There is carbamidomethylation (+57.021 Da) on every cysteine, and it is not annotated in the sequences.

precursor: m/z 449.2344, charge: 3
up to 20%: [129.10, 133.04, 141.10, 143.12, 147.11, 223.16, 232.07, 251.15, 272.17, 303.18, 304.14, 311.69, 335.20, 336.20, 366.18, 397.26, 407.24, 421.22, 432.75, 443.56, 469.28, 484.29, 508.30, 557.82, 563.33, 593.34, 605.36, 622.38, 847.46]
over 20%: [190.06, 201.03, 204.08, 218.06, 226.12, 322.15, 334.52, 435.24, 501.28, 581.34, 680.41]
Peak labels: 272.17 is y2; 622.38 is y5; 311.69 is y5(2+); 432.75 is y7(2+); 501.28 is y8(2+); 334.52 is y8(3+); 557.82 is y9(2+); 593.34 is y10(2+); 232.07 is b2; 508.30 is y4-NH3; 605.36 is y5-NH3; 303.18 is y5-NH3(2+); 847.46 is y7-NH3; 133.04 is a1; 204.08 is a2; 443.56 is prec-NH3(3+)
Best hit: CALHNQPPRPR [firm]
Chemical formula: C56H92N22O15S
Theoretical neutral mass: 1344.6833 Da
Explained intensity: 28%
From protein: Ubiquitin-like modifier-activating enzyme 1 (Uba1, Q02053)
Protein positions: 340-350
Organism: Mus musculus
Specificity: one end was not made by the enzyme

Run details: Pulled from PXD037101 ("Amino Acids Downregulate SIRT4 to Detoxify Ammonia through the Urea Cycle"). Derived from Mus musculus. Enzyme: trypsin. The instrument was Orbitrap Fusion Lumos, and the fragmentation method was HCD.